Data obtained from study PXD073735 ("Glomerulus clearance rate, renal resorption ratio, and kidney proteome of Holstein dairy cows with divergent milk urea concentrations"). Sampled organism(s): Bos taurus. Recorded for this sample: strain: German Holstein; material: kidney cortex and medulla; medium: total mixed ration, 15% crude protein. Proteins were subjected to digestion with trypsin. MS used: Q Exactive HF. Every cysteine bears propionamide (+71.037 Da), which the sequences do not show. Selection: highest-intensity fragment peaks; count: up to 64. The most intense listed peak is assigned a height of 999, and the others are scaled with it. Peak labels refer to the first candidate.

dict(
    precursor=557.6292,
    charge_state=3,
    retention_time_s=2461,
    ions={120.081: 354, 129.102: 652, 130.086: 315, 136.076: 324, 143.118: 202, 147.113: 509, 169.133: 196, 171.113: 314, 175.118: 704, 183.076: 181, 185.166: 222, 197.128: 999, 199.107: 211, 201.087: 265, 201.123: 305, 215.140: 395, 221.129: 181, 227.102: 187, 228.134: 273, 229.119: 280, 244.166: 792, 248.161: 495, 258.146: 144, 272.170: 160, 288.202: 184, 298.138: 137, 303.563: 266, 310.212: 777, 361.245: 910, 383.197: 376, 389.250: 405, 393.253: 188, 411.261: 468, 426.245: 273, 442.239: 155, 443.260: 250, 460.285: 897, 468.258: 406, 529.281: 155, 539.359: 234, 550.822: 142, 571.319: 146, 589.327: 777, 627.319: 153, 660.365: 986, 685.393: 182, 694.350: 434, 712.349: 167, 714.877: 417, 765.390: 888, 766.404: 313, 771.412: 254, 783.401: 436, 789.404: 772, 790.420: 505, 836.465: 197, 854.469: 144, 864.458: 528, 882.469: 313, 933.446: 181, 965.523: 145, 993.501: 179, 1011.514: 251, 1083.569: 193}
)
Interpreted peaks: y1 = 175.118, y2 = 288.202, y3 = 389.250, y4 = 460.285, y5 = 589.327, y6 = 660.365, y7 = 789.404, y13²⁺ = 714.877, y14²⁺ = 771.412, b6 = 712.349, b7 = 783.401, b8 = 882.469, b9 = 1011.514, y4-NH3 = 443.260, y5-H2O = 571.319, b4-H2O = 468.258, b6-H2O = 694.350, b7-H2O = 765.390, b7-H2O²⁺ = 383.197, b8-H2O = 864.458, b9-H2O = 993.501, a2 = 215.140, a8 = 854.469, int AV-CO = 143.118, int AV = 171.113, int EA-H2O = 183.076, int PE-CO = 199.107, int EA = 201.087, int LS = 201.123, int PE = 227.102, int VE = 229.119, int PEA = 298.138
Putative peptide: ELSRPEAVEAEATLR
P(correct): 99%
PTMs: none | Molecular formula: C70H119N21O26 | Calculated monoisotopic mass: 1669.8635 Da | Matched intensity: 53% | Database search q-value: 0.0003 | Protein match: Dihydropyrimidinase (DPYS, E1BFN6) | Location: 255-269 | Protein's organism: Bos taurus | Measured neutral mass: 1669.866 Da | Cleavage: one end was not made by the enzyme | Order taken from the database: S3-E6